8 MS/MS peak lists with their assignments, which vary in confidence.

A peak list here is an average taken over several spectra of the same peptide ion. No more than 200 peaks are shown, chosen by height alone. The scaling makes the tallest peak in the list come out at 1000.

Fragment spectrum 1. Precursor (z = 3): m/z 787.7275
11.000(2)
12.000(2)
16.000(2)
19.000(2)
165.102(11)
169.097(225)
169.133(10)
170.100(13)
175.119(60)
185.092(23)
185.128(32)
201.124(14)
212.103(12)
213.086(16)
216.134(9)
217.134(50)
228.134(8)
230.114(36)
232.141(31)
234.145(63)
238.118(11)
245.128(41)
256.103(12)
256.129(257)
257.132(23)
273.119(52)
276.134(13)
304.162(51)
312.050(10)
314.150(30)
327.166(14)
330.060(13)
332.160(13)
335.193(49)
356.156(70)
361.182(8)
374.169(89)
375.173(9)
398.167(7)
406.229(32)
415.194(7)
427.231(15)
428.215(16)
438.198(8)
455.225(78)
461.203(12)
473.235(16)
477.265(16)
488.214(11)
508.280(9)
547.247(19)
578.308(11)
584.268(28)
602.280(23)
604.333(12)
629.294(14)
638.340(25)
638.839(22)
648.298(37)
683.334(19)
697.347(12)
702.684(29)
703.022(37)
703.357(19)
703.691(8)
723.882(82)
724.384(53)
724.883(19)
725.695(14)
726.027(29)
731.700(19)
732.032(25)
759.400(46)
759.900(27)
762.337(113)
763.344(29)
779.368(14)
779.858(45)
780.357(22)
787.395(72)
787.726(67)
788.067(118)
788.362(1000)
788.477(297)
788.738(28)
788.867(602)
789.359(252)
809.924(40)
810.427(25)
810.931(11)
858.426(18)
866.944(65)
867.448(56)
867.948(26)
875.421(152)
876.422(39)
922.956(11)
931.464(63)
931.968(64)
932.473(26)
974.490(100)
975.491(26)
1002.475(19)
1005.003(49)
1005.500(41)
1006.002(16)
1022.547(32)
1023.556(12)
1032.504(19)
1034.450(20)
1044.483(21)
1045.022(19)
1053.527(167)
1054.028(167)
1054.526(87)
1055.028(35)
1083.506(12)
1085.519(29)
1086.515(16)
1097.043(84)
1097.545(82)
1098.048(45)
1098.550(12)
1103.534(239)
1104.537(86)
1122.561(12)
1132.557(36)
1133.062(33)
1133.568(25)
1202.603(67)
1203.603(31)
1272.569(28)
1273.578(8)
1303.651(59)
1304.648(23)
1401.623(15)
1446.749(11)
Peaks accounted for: 234.145 -> y2+; 335.193 -> y3+; 406.229 -> y4+; 477.265 -> y5+; 578.308 -> y6+; 1122.561 -> y12+; 1446.749 -> y15+; 723.882 -> y15++; 759.400 -> y16++; 809.924 -> y17++; 866.944 -> y18++; 931.464 -> y19++; 1005.003 -> y20++; 1053.527 -> y21++; 702.684 -> y21+++; 1097.043 -> y22++; 731.700 -> y22+++; 1132.557 -> y23++; 169.097 -> b2+; 256.129 -> b3+; 629.294 -> b6+; 1083.506 -> b11+; 216.134 -> y2-H2O+; 858.426 -> y18-NH3++; 922.956 -> y19-NH3++; 1045.022 -> y21-NH3++; 238.118 -> b3-H2O+; 228.134 -> a3+; 787.726 -> parent+++; 185.092 -> SP internal; 217.134 -> PF-CO internal; 245.128 -> PF internal; 314.150 -> SPF-H2O internal; 332.160 -> SPF internal; 356.156 -> PFE-H2O internal; 374.169 -> PFE internal; 461.203 -> SPFE internal; 488.214 -> PFEN internal; 170.100 -> b2+ isotope; 257.132 -> b3+ isotope; 375.173 -> PFE internal isotope; 703.022 -> y21+++ isotope; 703.357 -> y21+++ 2nd isotope; 703.691 -> y21+++ 3rd isotope; 724.384 -> y15++ isotope; 724.883 -> y15++ 2nd isotope; 732.032 -> y22+++ isotope; 759.900 -> y16++ isotope; 788.067 -> parent+++ isotope; 810.427 -> y17++ isotope; 810.931 -> y17++ 2nd isotope; 867.448 -> y18++ isotope; 867.948 -> y18++ 2nd isotope; 931.968 -> y19++ isotope; 932.473 -> y19++ 2nd isotope; 1005.500 -> y20++ isotope; 1006.002 -> y20++ 2nd isotope; 1054.028 -> y21++ isotope; 1054.526 -> y21++ 2nd isotope; 1055.028 -> y21++ 3rd isotope; 1097.545 -> y22++ isotope; 1098.048 -> y22++ 2nd isotope; 1098.550 -> y22++ 3rd isotope; 1133.062 -> y23++ isotope; 1133.568 -> y23++ 2nd isotope
Match: PASPFENTAPARPTSSTATAATSK
Chance of being right: 0.99
Matched intensity: 41%

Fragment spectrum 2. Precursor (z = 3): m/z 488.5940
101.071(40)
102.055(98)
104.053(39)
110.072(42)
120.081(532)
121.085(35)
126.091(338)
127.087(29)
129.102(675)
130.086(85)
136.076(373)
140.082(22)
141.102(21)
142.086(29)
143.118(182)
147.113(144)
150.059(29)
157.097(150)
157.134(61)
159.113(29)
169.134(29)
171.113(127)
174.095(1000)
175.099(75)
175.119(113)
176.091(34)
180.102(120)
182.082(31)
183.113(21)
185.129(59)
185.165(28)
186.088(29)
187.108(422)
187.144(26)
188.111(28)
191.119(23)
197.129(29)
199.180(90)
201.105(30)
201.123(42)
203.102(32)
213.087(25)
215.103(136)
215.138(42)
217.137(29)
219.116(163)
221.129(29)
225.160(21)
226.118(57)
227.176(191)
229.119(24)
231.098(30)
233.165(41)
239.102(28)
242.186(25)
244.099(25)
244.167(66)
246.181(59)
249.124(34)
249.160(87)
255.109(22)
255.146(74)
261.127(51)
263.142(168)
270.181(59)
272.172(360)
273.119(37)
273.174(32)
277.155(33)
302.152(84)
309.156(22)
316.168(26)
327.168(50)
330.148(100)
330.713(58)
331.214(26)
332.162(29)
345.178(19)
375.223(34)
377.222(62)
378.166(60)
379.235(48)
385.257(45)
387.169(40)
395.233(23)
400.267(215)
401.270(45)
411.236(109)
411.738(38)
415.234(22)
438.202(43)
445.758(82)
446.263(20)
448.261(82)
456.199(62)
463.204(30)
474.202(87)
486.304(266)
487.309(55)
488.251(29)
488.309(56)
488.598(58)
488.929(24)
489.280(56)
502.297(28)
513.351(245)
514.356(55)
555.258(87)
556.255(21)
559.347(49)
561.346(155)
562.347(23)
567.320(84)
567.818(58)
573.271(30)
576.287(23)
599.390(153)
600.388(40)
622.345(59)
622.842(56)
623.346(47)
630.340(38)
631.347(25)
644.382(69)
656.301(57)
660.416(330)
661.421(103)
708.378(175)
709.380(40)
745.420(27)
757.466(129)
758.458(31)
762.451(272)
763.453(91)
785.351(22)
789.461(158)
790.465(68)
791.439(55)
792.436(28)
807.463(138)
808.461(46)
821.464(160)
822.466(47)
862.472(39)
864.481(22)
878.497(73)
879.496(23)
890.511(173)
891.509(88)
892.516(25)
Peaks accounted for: 175.119 -> y1+; 272.172 -> y2+; 400.267 -> y3+; 513.351 -> y4+; 660.416 -> y5+; 330.713 -> y5++; 789.461 -> y6+; 395.233 -> y6++; 890.511 -> y7+; 445.758 -> y7++; 567.320 -> y10++; 255.146 -> y2-NH3+; 622.345 -> y11-H2O++; 488.598 -> parent+++; 255.109 -> QGS-H2O internal; 273.119 -> QGS internal; 345.178 -> GSVT internal; 378.166 -> TEF internal; 486.304 -> FLKP internal; 101.071 -> imm Q; 102.055 -> imm E; 104.053 -> imm M; 120.081 -> imm F; 121.085 -> imm F isotope; 273.174 -> y2+ isotope; 331.214 -> y5++ isotope; 401.270 -> y3+ isotope; 446.263 -> y7++ isotope; 487.309 -> FLKP internal isotope; 488.929 -> parent+++ isotope; 514.356 -> y4+ isotope; 567.818 -> y10++ isotope; 622.842 -> y11-H2O++ isotope; 623.346 -> y11-H2O++ 2nd isotope; 661.421 -> y5+ isotope; 790.465 -> y6+ isotope; 891.509 -> y7+ isotope; 892.516 -> y7+ 2nd isotope
Match: [+71.0371]-MQGSVTEFLKPR
Chance of being right: 0.99
Matched intensity: 29%

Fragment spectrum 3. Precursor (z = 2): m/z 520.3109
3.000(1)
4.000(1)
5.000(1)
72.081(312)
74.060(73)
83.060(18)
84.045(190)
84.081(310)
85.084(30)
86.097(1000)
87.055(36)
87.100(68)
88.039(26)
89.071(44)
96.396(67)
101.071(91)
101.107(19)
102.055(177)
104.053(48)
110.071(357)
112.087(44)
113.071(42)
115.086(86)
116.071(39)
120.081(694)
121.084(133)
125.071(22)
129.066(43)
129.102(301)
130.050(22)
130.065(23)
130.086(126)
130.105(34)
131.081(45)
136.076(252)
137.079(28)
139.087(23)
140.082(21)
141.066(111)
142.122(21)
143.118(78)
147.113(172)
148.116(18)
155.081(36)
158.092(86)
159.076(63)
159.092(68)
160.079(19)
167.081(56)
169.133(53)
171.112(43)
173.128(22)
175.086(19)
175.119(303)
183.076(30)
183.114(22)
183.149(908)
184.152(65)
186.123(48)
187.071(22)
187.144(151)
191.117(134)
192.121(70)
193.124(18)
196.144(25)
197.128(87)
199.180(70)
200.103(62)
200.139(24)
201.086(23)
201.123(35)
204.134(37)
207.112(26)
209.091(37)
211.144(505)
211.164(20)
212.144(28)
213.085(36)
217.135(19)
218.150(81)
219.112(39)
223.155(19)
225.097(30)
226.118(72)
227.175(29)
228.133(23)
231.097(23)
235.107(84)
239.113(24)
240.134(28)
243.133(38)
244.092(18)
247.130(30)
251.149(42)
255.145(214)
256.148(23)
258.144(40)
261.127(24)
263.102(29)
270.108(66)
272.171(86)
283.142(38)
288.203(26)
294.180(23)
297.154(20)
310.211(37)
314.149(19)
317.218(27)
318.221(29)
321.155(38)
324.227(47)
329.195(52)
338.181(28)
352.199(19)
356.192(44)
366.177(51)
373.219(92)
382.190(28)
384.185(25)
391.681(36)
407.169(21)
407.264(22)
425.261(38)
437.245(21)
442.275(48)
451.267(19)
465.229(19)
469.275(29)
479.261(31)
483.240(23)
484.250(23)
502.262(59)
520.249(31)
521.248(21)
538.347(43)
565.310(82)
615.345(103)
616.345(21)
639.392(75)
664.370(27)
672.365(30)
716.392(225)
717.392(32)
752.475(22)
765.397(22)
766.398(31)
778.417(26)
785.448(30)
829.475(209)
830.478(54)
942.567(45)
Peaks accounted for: 175.119 -> y1+; 272.171 -> y2+; 373.219 -> y3+; 502.262 -> y4+; 615.345 -> y5+; 716.392 -> y6+; 829.475 -> y7+; 942.567 -> y8+; 211.144 -> b2+; 324.227 -> b3+; 158.092 -> y1-NH3+; 255.145 -> y2-NH3+; 356.192 -> y3-NH3+; 484.250 -> y4-H2O+; 407.264 -> b4-H2O+; 183.149 -> a2+; 74.060 -> imm T; 84.045 -> imm E-H2O; 86.097 -> imm L/I; 102.055 -> imm E; 112.087 -> imm R-NH3; 87.100 -> imm L/I isotope; 184.152 -> a2+ isotope; 212.144 -> b2+ isotope; 256.148 -> y2-NH3+ isotope; 616.345 -> y5+ isotope; 717.392 -> y6+ isotope; 830.478 -> y7+ isotope
Match: PLLTIETPR
Chance of being right: 0.99
Matched intensity: 40%

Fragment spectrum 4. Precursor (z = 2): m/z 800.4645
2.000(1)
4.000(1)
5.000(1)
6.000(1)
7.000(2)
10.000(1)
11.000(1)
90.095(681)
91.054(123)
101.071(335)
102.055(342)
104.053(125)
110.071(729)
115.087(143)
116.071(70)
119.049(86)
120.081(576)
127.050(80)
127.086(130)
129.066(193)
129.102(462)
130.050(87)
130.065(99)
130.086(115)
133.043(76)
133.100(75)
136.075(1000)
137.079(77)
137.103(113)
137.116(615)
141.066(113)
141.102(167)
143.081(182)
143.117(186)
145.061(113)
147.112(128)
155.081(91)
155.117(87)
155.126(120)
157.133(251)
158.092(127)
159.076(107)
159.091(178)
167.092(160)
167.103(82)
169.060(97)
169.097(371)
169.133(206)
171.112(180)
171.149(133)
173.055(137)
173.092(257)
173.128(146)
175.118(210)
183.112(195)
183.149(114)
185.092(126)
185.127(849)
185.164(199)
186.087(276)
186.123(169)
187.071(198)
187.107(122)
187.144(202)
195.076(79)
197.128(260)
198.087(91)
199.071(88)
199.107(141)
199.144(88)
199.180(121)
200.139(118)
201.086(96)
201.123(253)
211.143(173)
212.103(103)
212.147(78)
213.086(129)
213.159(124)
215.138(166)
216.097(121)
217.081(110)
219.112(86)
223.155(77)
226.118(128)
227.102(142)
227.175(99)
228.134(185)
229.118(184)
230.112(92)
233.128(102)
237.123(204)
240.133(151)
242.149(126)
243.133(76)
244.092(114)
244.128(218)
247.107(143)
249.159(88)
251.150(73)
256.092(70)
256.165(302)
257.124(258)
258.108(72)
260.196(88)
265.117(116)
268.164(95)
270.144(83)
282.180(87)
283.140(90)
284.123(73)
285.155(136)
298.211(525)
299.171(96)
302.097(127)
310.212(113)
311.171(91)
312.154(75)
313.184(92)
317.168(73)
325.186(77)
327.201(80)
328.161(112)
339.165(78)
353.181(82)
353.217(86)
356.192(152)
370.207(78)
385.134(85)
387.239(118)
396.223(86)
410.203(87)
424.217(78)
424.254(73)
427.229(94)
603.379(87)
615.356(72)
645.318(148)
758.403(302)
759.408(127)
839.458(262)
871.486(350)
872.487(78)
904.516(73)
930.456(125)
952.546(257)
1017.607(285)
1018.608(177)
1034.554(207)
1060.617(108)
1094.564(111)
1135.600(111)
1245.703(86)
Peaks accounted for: 147.112 -> y1+; 260.196 -> y2+; 1060.617 -> y10+; 185.127 -> b2+; 256.165 -> b3+; 327.201 -> b4+; 129.102 -> y1-H2O+; 130.086 -> y1-NH3+; 424.217 -> b5-NH3+; 157.133 -> a2+; 120.081 -> imm F
Match: IAAANVPAFVS[+43.0058]GKALK
Chance of being right: 0.75

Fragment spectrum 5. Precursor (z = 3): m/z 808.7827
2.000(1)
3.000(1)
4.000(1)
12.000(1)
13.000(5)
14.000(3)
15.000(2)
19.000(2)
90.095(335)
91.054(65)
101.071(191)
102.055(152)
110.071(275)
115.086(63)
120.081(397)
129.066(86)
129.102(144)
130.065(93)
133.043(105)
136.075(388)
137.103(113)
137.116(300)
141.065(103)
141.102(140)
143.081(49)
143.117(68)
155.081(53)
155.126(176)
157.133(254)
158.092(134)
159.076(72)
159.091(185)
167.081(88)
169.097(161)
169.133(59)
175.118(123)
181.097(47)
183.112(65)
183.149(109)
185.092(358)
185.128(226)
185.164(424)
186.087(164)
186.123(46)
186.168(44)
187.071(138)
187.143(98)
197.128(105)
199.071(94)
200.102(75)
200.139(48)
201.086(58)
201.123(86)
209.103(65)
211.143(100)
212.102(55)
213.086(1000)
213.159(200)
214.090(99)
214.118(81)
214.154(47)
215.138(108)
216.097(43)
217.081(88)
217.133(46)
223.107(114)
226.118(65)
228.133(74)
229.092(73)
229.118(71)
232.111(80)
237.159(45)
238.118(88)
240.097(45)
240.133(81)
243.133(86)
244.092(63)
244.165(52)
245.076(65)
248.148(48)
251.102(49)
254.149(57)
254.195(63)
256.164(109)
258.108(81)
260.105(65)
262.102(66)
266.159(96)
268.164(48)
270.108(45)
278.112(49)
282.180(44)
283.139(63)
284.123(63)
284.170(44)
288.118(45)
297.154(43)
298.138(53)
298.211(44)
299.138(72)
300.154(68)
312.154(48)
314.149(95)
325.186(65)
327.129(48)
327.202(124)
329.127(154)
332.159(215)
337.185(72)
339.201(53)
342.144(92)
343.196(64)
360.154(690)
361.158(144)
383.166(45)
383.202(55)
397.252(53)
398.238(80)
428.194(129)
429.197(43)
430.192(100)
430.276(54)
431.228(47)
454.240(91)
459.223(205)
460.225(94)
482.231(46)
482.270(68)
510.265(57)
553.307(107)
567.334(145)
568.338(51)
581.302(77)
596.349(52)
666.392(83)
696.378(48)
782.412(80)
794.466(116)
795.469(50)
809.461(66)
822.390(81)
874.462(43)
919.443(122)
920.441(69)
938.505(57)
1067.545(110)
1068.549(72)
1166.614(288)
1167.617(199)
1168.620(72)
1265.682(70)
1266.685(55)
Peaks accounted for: 155.126 -> y1+; 284.170 -> y2+; 397.252 -> y3+; 596.349 -> y5+; 782.412 -> y7+; 213.159 -> b2+; 327.202 -> b3+; 398.238 -> b4+; 137.116 -> y1-H2O+; 266.159 -> y2-H2O+; 185.164 -> a2+; 101.071 -> imm Q; 102.055 -> imm E; 110.071 -> imm H; 186.168 -> a2+ isotope
Match: LVNAVQQDVHAILQLGEAQIEK[+8.0142]
Chance of being right: 0.60

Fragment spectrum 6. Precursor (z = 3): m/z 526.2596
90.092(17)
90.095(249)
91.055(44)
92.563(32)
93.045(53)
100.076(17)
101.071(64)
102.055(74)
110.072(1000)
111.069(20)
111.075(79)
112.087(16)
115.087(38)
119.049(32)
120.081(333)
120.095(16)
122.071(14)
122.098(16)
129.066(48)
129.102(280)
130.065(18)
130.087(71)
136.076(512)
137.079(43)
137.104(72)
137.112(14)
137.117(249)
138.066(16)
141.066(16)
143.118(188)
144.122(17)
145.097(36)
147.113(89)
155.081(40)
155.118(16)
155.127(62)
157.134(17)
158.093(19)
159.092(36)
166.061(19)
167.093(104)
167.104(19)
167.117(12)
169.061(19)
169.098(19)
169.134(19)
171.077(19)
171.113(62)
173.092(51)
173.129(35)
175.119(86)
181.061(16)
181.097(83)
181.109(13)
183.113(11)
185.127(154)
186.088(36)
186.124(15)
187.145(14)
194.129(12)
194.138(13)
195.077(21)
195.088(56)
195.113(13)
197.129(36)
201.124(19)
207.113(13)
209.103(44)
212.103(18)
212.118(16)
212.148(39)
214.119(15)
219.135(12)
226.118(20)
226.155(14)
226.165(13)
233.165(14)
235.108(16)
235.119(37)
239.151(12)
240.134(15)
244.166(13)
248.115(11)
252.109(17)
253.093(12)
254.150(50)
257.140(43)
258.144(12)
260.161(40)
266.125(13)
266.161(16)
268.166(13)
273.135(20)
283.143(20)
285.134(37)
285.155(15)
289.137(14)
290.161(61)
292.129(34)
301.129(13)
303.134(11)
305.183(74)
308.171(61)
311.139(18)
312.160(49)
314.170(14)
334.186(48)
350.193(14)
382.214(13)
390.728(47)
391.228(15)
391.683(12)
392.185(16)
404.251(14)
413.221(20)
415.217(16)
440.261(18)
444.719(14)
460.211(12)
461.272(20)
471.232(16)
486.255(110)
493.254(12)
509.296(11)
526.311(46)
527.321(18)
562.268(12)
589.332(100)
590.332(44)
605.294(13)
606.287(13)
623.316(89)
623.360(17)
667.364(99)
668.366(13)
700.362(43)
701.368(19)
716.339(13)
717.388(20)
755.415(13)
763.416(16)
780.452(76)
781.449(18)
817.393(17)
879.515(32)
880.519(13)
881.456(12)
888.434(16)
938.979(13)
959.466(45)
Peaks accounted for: 185.127 -> y1+; 314.170 -> y2+; 415.217 -> y3+; 486.255 -> y4+; 623.316 -> y5+; 312.160 -> y5++; 888.434 -> y8+; 444.719 -> y8++; 959.466 -> y9+; 171.113 -> b2+; 308.171 -> b3+; 817.393 -> b8+; 167.117 -> y1-H2O+; 235.119 -> y4-NH3++; 606.287 -> y5-NH3+; 471.232 -> y9-H2O++; 290.161 -> b3-H2O+; 143.118 -> a2+; 101.071 -> AG-CO internal; 129.066 -> AG internal; 145.097 -> AT-CO internal; 155.081 -> AT-H2O internal; 167.093 -> GH-CO internal; 173.092 -> AT internal; 181.109 -> HA-CO internal; 195.088 -> GH internal; 207.113 -> YA-CO internal; 209.103 -> HA internal; 235.108 -> YA internal; 257.140 -> HF-CO internal; 266.125 -> AGH internal; 283.143 -> FY-CO internal; 285.134 -> HF internal; 311.139 -> FY internal; 102.055 -> imm E; 110.072 -> imm H; 120.081 -> imm F; 136.076 -> imm Y; 111.075 -> imm H isotope; 137.079 -> imm Y isotope; 144.122 -> a2+ isotope; 258.144 -> HF-CO internal isotope
Match: GLHFYAAGHHATER[+10.0083]
Chance of being right: 0.99
Matched intensity: 51%

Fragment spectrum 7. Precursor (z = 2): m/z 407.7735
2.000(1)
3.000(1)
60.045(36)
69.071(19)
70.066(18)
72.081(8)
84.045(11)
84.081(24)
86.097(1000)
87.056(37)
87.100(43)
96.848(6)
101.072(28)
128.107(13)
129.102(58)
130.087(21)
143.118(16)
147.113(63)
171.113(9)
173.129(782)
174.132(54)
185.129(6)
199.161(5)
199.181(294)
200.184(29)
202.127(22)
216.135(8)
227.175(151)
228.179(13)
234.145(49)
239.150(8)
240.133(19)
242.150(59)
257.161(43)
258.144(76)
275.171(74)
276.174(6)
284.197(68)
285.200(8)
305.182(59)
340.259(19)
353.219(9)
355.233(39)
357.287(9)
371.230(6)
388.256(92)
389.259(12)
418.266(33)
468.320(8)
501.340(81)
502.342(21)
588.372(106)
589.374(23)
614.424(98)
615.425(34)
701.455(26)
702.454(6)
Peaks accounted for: 147.113 -> y1+; 275.171 -> y2+; 388.256 -> y3+; 501.340 -> y4+; 588.372 -> y5+; 701.455 -> y6+; 227.175 -> b2+; 129.102 -> y1-H2O+; 130.087 -> y1-NH3+; 257.161 -> y2-H2O+; 258.144 -> y2-NH3+; 371.230 -> y3-NH3+; 199.181 -> a2+; 242.150 -> LQ internal; 355.233 -> ILQ internal; 60.045 -> imm S; 84.045 -> imm Q-NH3; 84.081 -> imm K-NH3; 86.097 -> imm L/I; 101.072 -> imm Q; 87.100 -> imm L/I isotope; 200.184 -> a2+ isotope; 228.179 -> b2+ isotope; 276.174 -> y2+ isotope; 389.259 -> y3+ isotope; 502.342 -> y4+ isotope; 589.374 -> y5+ isotope; 702.454 -> y6+ isotope
Match: LISILQK
Chance of being right: 0.98
Matched intensity: 63%

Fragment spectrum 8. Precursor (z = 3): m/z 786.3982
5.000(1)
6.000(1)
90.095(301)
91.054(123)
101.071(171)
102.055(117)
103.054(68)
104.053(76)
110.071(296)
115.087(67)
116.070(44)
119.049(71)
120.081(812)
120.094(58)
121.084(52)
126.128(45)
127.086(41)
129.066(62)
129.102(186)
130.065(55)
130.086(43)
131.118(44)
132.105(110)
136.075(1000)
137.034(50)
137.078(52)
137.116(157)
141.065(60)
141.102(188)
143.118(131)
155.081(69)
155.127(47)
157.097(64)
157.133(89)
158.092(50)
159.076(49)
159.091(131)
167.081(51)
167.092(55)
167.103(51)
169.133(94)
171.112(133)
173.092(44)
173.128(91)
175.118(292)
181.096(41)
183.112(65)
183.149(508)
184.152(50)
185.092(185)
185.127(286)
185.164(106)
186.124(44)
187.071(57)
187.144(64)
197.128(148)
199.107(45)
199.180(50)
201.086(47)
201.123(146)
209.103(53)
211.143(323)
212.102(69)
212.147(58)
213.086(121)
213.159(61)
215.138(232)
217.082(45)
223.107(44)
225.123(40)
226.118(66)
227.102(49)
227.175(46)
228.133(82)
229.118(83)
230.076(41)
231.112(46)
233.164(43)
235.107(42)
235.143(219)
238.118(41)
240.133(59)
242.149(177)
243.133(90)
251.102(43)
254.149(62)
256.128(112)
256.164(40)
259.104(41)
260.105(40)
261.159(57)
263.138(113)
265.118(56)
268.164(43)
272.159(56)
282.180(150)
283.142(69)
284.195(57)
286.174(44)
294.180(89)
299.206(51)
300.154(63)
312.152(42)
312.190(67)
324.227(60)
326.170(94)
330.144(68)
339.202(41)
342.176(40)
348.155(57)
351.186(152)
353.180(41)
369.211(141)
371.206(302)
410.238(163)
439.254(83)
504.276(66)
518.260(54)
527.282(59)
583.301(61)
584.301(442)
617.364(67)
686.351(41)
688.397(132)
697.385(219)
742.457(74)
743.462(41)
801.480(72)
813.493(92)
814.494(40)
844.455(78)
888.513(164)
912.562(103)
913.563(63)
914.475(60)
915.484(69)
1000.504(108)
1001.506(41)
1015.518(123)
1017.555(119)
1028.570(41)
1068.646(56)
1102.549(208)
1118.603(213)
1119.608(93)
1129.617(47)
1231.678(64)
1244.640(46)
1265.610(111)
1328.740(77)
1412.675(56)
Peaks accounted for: 185.127 -> y1+; 272.159 -> y2+; 369.211 -> y3+; 527.282 -> y5+; 584.301 -> y6+; 697.385 -> y7+; 844.455 -> y8+; 1015.518 -> y10+; 1102.549 -> y11+; 1265.610 -> y12+; 1412.675 -> y13+; 263.138 -> b2+; 254.149 -> y2-H2O+; 518.260 -> b5-H2O+; 686.351 -> b7-H2O+; 235.143 -> a2+; 228.133 -> LGG internal; 238.118 -> GTP-H2O internal; 240.133 -> APA internal; 256.128 -> GTP internal; 259.104 -> SGN internal; 282.180 -> PAL internal; 410.238 -> PALQ internal; 101.071 -> imm Q; 120.081 -> imm F; 136.075 -> imm Y; 121.084 -> imm F isotope; 137.078 -> imm Y isotope
Match: VYTTAPALQFYSGNFLGGTPSR[+10.0083]
Chance of being right: 0.99
Matched intensity: 32%

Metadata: The sample originates from Escherichia coli. Fragment ions were generated by HCD.